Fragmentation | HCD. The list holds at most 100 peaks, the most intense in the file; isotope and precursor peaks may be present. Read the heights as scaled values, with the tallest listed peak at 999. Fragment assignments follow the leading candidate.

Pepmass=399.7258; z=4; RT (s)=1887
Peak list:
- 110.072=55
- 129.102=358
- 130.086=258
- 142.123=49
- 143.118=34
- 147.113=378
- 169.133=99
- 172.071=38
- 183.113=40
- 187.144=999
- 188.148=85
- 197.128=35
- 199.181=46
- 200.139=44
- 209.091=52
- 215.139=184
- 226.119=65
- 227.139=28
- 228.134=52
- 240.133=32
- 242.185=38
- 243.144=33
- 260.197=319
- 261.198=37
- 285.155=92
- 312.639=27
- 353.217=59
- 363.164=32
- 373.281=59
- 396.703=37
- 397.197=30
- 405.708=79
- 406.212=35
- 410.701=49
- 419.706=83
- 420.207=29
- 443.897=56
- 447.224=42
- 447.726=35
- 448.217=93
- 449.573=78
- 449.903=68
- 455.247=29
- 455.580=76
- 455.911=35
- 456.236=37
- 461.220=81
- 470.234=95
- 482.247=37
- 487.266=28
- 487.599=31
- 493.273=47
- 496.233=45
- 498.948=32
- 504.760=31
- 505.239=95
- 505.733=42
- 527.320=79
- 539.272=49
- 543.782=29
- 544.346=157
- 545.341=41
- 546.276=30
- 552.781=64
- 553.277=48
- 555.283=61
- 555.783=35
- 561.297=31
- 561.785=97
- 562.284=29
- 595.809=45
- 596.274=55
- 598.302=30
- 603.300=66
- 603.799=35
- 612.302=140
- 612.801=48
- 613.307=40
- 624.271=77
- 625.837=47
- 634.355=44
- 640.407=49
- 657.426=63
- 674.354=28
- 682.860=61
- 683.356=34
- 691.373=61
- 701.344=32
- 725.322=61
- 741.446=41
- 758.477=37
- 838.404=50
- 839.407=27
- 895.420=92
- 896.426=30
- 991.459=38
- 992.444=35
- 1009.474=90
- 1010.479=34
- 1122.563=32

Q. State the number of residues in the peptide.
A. It contains 14 residues.

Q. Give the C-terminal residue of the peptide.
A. Residue: lysine (K).

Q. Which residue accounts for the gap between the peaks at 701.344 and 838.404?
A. The peaks are 137.060 apart, matching histidine (H) with residue mass 137.059.

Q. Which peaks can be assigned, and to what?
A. immonium H 110.07 | y1-H2O 129.10 | y1-NH3 130.09 | y1 147.11 | internal GN 172.07 | y3^2 187.14 | b2-H2O 197.13 | internal IN-CO 200.14 | b2 215.14 | internal IN 228.13 | y2-H2O 242.19 | internal NK 243.14 | y2 260.20 | y2+i 261.20 | internal LGN 285.16 | y3 373.28 | b7-H2O^2 410.70 | b7^2 419.71 | b7^2+i 420.21 | b8-H2O^2 461.22 | b8^2 470.23 | y13^3 498.95 | y5-NH3 527.32 | y5 544.35 | b10-H2O^2 546.28 | b10^2 555.28 | b10^2+i 555.78 | y10-H2O^2 561.30 | b11-H2O^2 603.30 | b11-H2O^2+i 603.80 | b11^2 612.30 | b11^2+i 612.80 | b11^2+2i 613.31 | y11-NH3^2 625.84 | y11^2 634.36 | y6-NH3 640.41 | y6 657.43 | y12-NH3^2 682.86 | y12-NH3^2+i 683.36 | y12^2 691.37 | b6 701.34 | y7-NH3 741.45 | y7 758.48 | b7 838.40 | b7+i 839.41

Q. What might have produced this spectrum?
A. TINKEDHTLGNIIK
Match confidence: 99%

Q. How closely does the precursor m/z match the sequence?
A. The calculated m/z equals 399.7242; accordingly, the error equals +3.9 ppm.

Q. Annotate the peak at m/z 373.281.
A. The peak at m/z 373.281 is y3: the last 3 residues (IIK), charge 1+.

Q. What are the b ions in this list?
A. b2, b6, b7, b8, b10 and b11.